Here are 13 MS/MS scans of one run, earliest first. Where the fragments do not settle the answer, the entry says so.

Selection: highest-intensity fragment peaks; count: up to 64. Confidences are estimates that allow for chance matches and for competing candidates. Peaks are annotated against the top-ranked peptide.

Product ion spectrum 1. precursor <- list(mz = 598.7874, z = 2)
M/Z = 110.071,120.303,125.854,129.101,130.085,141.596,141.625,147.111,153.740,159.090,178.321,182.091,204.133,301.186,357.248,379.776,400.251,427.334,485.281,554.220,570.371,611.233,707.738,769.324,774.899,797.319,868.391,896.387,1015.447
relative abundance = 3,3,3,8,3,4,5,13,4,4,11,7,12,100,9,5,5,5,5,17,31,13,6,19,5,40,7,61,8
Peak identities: 147.111: y1, 204.133: y2, 301.186: y3, 400.251: y4, 554.220: b5, 611.233: b6, 797.319: b7, 896.387: b8, 129.101: y1-H2O, 130.085: y1-NH3, 182.091: b2-H2O, 769.324: a7, 868.391: a8, 159.090: Imm-W
Proposed peptide: QAQED[Dehydrated]GWVPGK 0.55; or QAQE[Dehydrated]DGWVPGK 0.25
Observed mass: 1195.560 Da

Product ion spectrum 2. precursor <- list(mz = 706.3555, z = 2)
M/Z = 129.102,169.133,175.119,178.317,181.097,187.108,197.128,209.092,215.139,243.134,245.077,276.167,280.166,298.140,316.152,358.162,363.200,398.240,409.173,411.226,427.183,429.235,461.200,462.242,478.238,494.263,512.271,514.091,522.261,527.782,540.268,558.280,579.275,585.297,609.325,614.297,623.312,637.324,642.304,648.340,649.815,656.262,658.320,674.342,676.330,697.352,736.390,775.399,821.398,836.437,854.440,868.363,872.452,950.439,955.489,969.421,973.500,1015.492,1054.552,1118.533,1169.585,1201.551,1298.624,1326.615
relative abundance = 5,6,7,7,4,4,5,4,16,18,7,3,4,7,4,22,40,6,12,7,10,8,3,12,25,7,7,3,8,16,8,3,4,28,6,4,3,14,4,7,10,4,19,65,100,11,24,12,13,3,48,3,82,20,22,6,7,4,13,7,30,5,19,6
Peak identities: 175.119: y1, 276.167: y2, 363.200: y3, 579.275: y5, 676.330: y6, 775.399: y7, 872.452: y8, 955.489: y9, 1054.552: y10, 527.782: y10^2+, 1169.585: y11, 585.297: y11^2+, 1298.624: y12, 649.815: y12^2+, 243.134: b2, 358.162: b3, 540.268: b5, 637.324: b6, 736.390: b7, 461.200: y4-NH3, 658.320: y6-H2O, 854.440: y8-H2O, 522.261: b5-H2O, 1118.533: b11-H2O, 215.139: a2, 512.271: a5, 609.325: a6, 697.352: prec-H2O^2+, 169.133: internal PV-CO, 181.097: internal T[Dehydrated]P, 197.128: internal PV, 245.077: internal ED, 280.166: internal VT[Dehydrated]P, 298.140: internal DVT[Dehydrated], 427.183: internal EDVT[Dehydrated]
Proposed peptide: IEDVT[Dehydrated]PVPTDSTR 0.80
Observed mass: 1410.696 Da

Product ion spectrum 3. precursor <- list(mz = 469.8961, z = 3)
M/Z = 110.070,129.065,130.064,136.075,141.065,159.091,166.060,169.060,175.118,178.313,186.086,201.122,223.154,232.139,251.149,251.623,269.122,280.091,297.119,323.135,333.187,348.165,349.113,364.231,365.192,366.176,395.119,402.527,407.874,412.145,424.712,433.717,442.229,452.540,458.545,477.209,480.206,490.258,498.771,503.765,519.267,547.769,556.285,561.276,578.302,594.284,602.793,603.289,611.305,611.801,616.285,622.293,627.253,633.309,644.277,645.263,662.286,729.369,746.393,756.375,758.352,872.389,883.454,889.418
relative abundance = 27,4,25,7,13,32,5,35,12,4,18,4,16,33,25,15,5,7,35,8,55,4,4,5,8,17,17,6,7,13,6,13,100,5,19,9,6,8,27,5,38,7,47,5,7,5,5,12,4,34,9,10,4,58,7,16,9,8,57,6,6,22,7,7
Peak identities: 175.118: y1, 232.139: y2, 333.187: y3, 519.267: y4, 633.309: y5, 746.393: y6, 883.454: y7, 442.229: y7^2+, 498.771: y8^2+, 556.285: y9^2+, 169.060: b2, 297.119: b3, 412.145: b4, 662.286: b6, 889.418: b8, 251.623: y4-NH3^2+, 616.285: y5-NH3, 729.369: y6-NH3, 433.717: y7-NH3^2+, 490.258: y8-NH3^2+, 547.769: y9-NH3^2+, 611.305: y10-H2O^2+, 611.801: y10-NH3^2+, 280.091: b3-NH3, 395.119: b4-NH3, 644.277: b6-H2O, 645.263: b6-NH3, 323.135: b6-NH3^2+, 758.352: b7-NH3, 872.389: b8-NH3, 141.065: a2, 269.122: a3, 186.086: internal GQ, 223.154: internal IH-CO, 251.149: internal IH, 364.231: internal IHI, 365.192: internal HIN, 366.176: internal DIH, 110.070: Imm-H, 159.091: Imm-W
Proposed peptide: [Glu->pyro-Glu]-EGQDIHINWTGR 0.75
Observed mass: 1406.666 Da

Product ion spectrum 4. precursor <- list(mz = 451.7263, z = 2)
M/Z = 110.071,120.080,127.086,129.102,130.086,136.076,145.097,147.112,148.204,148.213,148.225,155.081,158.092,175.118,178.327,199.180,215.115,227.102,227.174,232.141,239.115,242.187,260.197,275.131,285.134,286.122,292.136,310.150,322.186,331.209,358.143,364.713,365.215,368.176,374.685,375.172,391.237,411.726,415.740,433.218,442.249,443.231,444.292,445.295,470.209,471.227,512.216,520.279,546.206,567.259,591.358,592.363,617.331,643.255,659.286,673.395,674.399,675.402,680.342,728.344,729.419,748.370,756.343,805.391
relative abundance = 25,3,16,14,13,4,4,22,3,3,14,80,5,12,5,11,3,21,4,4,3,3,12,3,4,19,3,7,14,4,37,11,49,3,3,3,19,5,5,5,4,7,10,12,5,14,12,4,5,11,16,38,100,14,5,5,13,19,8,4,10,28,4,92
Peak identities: 147.112: y1, 260.197: y2, 391.237: y3, 520.279: y4, 617.331: y5, 748.370: y6, 374.685: y6^2+, 805.391: y7, 155.081: b2, 286.122: b3, 512.216: b5, 643.255: b6, 756.343: b7, 129.102: y1-H2O, 130.086: y1-NH3, 242.187: y2-H2O, 127.086: a2, 728.344: a7, 227.102: internal PE, 358.143: internal MPE, 471.227: internal PEML
Proposed peptide: PGMPEMLK 0.99
Mass error: -2.3 ppm
Observed mass: 901.438 Da
Order not fixed by the main ion series: none

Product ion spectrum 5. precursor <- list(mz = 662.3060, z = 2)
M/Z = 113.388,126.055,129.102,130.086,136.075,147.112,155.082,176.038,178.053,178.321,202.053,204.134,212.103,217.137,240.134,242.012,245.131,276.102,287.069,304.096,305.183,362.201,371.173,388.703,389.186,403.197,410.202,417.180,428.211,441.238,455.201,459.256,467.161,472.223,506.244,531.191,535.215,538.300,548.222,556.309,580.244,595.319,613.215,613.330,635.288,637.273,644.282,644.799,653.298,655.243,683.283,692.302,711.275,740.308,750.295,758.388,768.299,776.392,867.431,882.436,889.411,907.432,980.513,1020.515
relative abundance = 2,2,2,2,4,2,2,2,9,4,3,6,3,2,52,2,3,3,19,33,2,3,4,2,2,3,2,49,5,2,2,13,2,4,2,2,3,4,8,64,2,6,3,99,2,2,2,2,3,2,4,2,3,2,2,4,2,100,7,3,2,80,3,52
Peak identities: 147.112: y1, 204.134: y2, 305.183: y3, 362.201: y4, 459.256: y5, 556.309: y6, 613.330: y7, 776.392: y8, 388.703: y8^2+, 129.102: y1-H2O, 130.086: y1-NH3, 538.300: y6-H2O, 595.319: y7-H2O, 758.388: y8-H2O, 371.173: a3, 155.082: internal GP, 410.202: internal PPGTG, 136.075: Imm-Y
Proposed peptide: GC[Nethylmaleimide]LM[Oxidation]YGPPGTGK picked at isotope +2 0.90
Observed mass: 1322.597 Da (M+2 peak)
Order not fixed by the main ion series: G1-M4

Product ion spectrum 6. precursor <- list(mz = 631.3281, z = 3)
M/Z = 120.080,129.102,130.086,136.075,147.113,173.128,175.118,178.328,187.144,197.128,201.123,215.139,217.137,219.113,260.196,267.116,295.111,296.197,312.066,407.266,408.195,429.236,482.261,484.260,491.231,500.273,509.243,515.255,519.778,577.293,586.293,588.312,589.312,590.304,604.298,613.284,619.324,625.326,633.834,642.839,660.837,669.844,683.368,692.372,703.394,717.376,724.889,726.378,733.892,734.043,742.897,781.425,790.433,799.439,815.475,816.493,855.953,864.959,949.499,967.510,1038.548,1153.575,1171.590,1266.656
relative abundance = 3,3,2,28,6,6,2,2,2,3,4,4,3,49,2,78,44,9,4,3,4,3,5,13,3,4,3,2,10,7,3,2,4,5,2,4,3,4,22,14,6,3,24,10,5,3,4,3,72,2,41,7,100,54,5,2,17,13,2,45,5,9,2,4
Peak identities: 147.113: y1, 260.196: y2, 407.266: y3, 1171.590: y10, 586.293: y10^2+, 642.839: y11^2+, 692.372: y12^2+, 742.897: y13^2+, 799.439: y14^2+, 864.959: y15^2+, 295.111: b2, 408.195: b3, 509.243: b4, 129.102: y1-H2O, 130.086: y1-NH3, 967.510: y8-H2O, 484.260: y8-H2O^2+, 1038.548: y9-H2O, 519.778: y9-H2O^2+, 1153.575: y10-H2O, 577.293: y10-H2O^2+, 1266.656: y11-H2O, 633.834: y11-H2O^2+, 683.368: y12-H2O^2+, 733.892: y13-H2O^2+, 790.433: y14-H2O^2+, 855.953: y15-H2O^2+, 491.231: b4-H2O, 590.304: b5-H2O, 267.116: a2, 625.326: prec-H2O^3+, 173.128: internal TV-CO, 187.144: internal IT-CO, 197.128: internal IT-H2O, 201.123: internal TV, 215.139: internal IT, 429.236: internal TVID, 120.080: Imm-F, 136.075: Imm-Y
Proposed peptide: YMITVIDAP[Oxidation]GHRDFIK 0.50; or YMITVIDAPGH[Oxidation]RDFIK 0.20
Observed mass: 1890.962 Da

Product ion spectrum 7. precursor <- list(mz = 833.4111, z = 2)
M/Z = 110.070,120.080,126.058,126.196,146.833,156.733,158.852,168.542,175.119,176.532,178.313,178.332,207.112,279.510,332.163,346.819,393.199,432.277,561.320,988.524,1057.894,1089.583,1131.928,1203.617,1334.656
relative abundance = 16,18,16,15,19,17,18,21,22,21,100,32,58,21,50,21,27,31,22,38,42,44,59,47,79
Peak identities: 432.277: y4, 561.320: y5, 988.524: y10, 1089.583: y11, 1203.617: y12, 1334.656: y13, 332.163: b3
Proposed peptide: ALM[Oxidation]MNTGAEAVETAIK 0.90
Mass error: -2.2 ppm
Observed mass: 1664.808 Da
Order not fixed by the main ion series: A1-M3, G7-V11, T13-K16

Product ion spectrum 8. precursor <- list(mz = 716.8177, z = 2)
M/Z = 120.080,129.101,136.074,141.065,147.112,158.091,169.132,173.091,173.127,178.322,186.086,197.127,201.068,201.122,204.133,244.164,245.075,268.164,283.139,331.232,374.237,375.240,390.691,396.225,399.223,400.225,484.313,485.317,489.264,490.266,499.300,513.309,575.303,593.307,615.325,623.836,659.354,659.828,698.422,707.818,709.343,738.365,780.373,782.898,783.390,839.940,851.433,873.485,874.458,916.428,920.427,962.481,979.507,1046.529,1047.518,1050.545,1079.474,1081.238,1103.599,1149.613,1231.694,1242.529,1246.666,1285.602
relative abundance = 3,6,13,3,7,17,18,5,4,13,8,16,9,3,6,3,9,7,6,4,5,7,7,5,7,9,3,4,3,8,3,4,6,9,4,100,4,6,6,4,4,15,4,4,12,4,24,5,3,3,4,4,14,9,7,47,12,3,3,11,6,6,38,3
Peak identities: 709.343: b6, 780.373: b7, 390.691: b7^2+, 851.433: b8, 1079.474: b9, 1242.529: b10, 173.091: y2-H2O, 707.818: prec-H2O^2+, 136.074: Imm-Y
Proposed peptide: HGLTNWAAC[Nethylmaleimide]YAT 0.45
Observed mass: 1431.621 Da

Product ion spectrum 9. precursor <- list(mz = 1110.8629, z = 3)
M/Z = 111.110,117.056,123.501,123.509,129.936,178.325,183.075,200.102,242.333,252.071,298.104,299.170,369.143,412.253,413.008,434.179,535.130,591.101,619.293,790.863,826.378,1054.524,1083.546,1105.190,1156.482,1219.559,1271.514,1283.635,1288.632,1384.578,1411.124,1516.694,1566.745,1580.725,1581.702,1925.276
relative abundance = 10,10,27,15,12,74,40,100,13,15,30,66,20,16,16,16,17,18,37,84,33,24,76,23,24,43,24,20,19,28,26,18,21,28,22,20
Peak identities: 298.104: y2, 369.143: y3, 619.293: y5, 1156.482: y9, 1271.514: y10, 1384.578: y11, 1580.725: y13, 790.863: y13^2+, 826.378: y14^2+, 1219.559: y22^2+, 1516.694: y27^2+, 200.102: b2, 299.170: b3, 412.253: b4, 183.075: b2-NH3, 1105.190: prec-NH3^3+
Proposed peptide: AQVIVMNHPGQIGNGYAPVLDC[Nethylmaleimide]HTAHIAC[Trioxidation]K 0.40
Observed mass: 3329.567 Da

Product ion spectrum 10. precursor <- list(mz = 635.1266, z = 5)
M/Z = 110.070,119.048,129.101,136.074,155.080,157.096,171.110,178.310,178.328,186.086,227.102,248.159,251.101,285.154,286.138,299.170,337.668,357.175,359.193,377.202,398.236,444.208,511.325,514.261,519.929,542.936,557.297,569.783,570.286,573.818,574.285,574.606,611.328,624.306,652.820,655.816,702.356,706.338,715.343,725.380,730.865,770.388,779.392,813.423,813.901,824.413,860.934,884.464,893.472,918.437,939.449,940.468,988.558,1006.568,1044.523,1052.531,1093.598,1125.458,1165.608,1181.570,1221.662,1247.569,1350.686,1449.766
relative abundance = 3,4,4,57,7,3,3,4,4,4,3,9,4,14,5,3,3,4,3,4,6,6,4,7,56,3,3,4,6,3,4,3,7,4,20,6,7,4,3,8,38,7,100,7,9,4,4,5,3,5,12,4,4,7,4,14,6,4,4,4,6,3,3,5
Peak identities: 248.159: y2, 377.202: y3, 514.261: y4, 813.423: y6, 884.464: y7, 624.306: y10^2+, 652.820: y11^2+, 702.356: y12^2+, 730.865: y13^2+, 779.392: y14^2+, 519.929: y14^3+, 860.934: y15^2+, 574.285: y15^3+, 918.437: y16^2+, 157.096: b2, 285.154: b3, 398.236: b4, 511.325: b5, 893.472: b9, 1006.568: b10, 1093.598: b11, 1221.662: b13, 611.328: b13^2+, 1449.766: b15, 725.380: b15^2+, 359.193: y3-H2O, 770.388: y14-H2O^2+, 988.558: b10-H2O, 573.818: b12-H2O^2+, 129.101: a2, 155.080: internal PG, 171.110: internal LG, 186.086: internal GQ, 227.102: internal PE, 286.138: internal GLD, 299.170: internal GQI, 357.175: internal AGLD, 110.070: Imm-H, 136.074: Imm-Y
Proposed peptide: VGQILGTHSISAGLDYPGVGPEHAWLHETK picked at isotope +2 0.50; or VGQIIGTHSISAGLDYPGVGPEHAWLHETK picked at isotope +2 0.50
Observed mass: 3170.597 Da (M+2 peak)

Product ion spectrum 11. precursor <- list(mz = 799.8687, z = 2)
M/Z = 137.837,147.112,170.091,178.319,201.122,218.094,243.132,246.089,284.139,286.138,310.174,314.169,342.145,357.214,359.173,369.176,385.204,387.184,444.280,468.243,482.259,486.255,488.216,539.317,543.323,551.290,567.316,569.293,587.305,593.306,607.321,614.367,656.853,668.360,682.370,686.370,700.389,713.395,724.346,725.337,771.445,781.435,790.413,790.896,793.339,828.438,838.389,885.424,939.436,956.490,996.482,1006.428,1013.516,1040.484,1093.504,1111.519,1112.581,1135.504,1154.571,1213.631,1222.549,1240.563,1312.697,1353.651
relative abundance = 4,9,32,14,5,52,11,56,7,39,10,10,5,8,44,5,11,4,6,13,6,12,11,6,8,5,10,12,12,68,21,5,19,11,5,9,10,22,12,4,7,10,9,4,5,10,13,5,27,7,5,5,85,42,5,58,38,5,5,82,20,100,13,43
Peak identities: 147.112: y1, 310.174: y2, 593.306: y4, 724.346: y5, 838.389: y6, 939.436: y7, 1040.484: y8, 1111.519: y9, 1240.563: y10, 1353.651: y11, 246.089: b2, 359.173: b3, 488.216: b4, 1006.428: b9, 1093.504: y9-H2O, 1222.549: y10-H2O, 342.145: b3-NH3, 218.094: a2, 243.132: internal IE, 284.139: internal PW, 314.169: internal IEA
Proposed peptide: NMIEATTNMPWYK 0.99
Mass error: -2.5 ppm
Observed mass: 1597.723 Da
Order not fixed by the main ion series: N1-M2, P10-W11

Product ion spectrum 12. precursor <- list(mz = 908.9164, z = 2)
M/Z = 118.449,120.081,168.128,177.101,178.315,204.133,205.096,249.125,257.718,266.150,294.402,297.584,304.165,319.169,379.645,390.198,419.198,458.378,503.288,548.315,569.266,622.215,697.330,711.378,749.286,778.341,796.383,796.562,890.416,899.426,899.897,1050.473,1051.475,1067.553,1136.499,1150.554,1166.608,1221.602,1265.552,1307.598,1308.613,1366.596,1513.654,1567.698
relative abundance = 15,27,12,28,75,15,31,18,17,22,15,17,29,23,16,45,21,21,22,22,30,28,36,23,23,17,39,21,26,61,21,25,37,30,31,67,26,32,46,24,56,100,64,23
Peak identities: 319.169: y3, 569.266: y5, 697.330: y6, 796.383: y7, 1136.499: y10, 1265.552: y11, 1366.596: y12, 1513.654: y13, 205.096: b2, 304.165: b3, 778.341: b7, 177.101: a2, 899.897: prec-H2O^2+, 120.081: Imm-F
Proposed peptide: GFVFTEN[Ammonia-loss]GWVQSYGSR 0.75
Observed mass: 1815.818 Da

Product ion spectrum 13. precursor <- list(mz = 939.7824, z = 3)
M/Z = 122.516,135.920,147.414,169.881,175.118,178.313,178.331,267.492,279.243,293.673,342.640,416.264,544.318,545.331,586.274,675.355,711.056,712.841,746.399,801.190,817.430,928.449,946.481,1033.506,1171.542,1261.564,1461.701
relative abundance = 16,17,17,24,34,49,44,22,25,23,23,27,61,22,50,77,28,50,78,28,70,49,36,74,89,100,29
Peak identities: 175.118: y1, 416.264: y3, 544.318: y4, 675.355: y5, 746.399: y6, 817.430: y7, 946.481: y8, 1033.506: y9, 1261.564: y10, 1461.701: y12, 928.449: b9, 1171.542: b12, 586.274: b12^2+, 712.841: b15-H2O^2+
Proposed peptide: IAADTHGYVGADIASLC[Nethylmaleimide]SEAAMQQIR picked at isotope +1 0.90
Observed mass: 2816.325 Da (M+1 peak)
Order not fixed by the main ion series: I1-V9, G10-D12, I13-A14, S15-L16, Q24-I25

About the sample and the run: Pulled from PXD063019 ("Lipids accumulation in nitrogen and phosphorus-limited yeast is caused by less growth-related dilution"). The study's record names Yarrowia lipolytica and Rhodotorula toruloides. Recorded for this sample: strain: IFO0880; material: cells; method: label-free data-dependent acquisition, Orbitrap Fusion Lumos. Digested with trypsin. Fragmentation used: HCD.